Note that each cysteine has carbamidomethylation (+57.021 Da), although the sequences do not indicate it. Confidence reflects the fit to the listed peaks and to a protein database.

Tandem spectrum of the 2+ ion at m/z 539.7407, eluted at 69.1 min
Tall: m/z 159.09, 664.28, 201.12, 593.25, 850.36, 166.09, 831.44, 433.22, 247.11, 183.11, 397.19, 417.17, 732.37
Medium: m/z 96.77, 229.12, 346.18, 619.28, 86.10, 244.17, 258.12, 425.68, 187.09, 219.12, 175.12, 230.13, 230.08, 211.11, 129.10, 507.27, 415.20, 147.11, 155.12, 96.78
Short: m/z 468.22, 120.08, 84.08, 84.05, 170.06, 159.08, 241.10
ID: EVWACSGNR, firm, 99%
PTMs: only the fixed ones; Molecular formula: C44H67N15O15S; Precursor error: +0.6 ppm; Bond coverage: 6 of 8; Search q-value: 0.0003
What each peak is: Imm-W at 159.09, y6 at 664.28, a2 at 201.12, y5 at 593.25, y7 at 850.36, y4 at 433.22, b3-H2O at 397.19, y7-NH3++ at 417.17, b2 at 229.12, y3 at 346.18, internal-WA at 258.12, y7++ at 425.68, y1 at 175.12, internal-WA-CO at 230.13, b2-H2O at 211.11, b3 at 415.20, b4-H2O at 468.22, Imm-E-H2O at 84.05

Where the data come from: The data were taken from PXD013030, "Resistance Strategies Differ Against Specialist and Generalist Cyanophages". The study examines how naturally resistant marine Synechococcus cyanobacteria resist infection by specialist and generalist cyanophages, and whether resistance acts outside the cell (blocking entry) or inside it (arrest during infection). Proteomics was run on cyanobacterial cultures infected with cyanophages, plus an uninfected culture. The sample: organism: Synechococcus; treatment: cyanophage infection. Digestion enzyme: trypsin. Mass spectrometer: Q Exactive. Fragmentation method: HCD.